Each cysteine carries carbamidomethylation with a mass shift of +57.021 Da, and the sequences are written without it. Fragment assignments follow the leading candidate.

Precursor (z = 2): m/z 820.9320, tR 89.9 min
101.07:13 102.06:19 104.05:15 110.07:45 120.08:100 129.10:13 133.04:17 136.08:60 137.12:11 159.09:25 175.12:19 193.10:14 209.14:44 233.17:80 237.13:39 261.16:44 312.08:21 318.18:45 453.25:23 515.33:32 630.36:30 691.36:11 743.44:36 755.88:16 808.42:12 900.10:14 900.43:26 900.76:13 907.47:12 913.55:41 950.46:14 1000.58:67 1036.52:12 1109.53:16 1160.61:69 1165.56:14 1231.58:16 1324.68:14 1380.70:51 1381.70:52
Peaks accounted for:
y1 +R	175.12
y4 +NLI	515.33
y5 +D	630.36
y6 +I	743.44
y8 +GL	913.55
y9 +S	1000.58
y10 +C	1160.61
y12 +GY	1380.70
b2 +FL	261.16
b3 +G	318.18
a2	233.17
F immonium	120.08
C(cam) immonium	133.04
Y immonium	136.08
y12 13C	1381.70
Putative peptide: FLGYCSGLIDNLIR
Assignment confidence: confident, 99%
Modified residues: only the fixed ones
Calculated monoisotopic mass: 1639.8392 Da

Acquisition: The sample analysed here came from Homo sapiens. Conditions of this sample: extract: whole proteome; method: triplex SILAC (light/medium/heavy), basic reversed-phase fractionation, Q Exactive; silac mix: light DMSO, medium lenalidomide 1 uM, heavy lenalidomide 10 uM; fraction: 07. Frag. method: HCD.